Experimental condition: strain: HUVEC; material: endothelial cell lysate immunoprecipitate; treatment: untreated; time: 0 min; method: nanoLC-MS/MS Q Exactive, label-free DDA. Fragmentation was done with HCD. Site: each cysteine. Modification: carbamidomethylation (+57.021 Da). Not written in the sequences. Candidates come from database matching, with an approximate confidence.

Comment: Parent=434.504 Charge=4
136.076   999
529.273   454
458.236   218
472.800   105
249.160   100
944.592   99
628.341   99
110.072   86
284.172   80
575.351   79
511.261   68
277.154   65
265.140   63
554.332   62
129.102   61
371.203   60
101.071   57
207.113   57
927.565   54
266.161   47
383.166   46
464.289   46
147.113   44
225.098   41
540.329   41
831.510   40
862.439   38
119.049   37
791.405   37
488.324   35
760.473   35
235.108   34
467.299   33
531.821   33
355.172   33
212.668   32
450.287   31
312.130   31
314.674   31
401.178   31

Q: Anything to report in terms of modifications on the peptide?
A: The answer is no.

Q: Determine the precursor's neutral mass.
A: Take the m/z, subtract 1.00728, multiply what remains by 4, and you get 1733.987 Da.

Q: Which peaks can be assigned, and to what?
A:
y1	147.11
y2	284.17
y3	371.20
y4	458.24
y5	529.27
y5^2	265.14
y6	628.34
y6^2	314.67
y7	791.41
y8	862.44
b2^2	129.10
b6	760.47
b8	944.59
b8^2	472.80
b9^2	554.33
y2-H2O	266.16
y5-H2O	511.26
b8-NH3	927.57
b8-NH3^2	464.29
int(AY-CO)	207.11
int(SH)	225.10
int(AY)	235.11
int(YL-CO)	249.16
int(YL)	277.15
int(SSH)	312.13
int(ASSH)	383.17
immonium Q	101.07
immonium H	110.07
immonium Y	136.08

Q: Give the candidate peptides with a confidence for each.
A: KKVIQYLAYVASSHK
Estimated probability: 0.99

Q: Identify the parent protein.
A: Myosin-9 (MYH9, P35579), residues 185 to 199.

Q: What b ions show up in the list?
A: b2, b6, b8 and b9.

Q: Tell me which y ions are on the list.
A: y1, y2, y3, y4, y5, y6, y7 and y8.

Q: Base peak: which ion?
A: The ion observed at m/z 136.076 is immonium Y. It represents the immonium ion of tyrosine.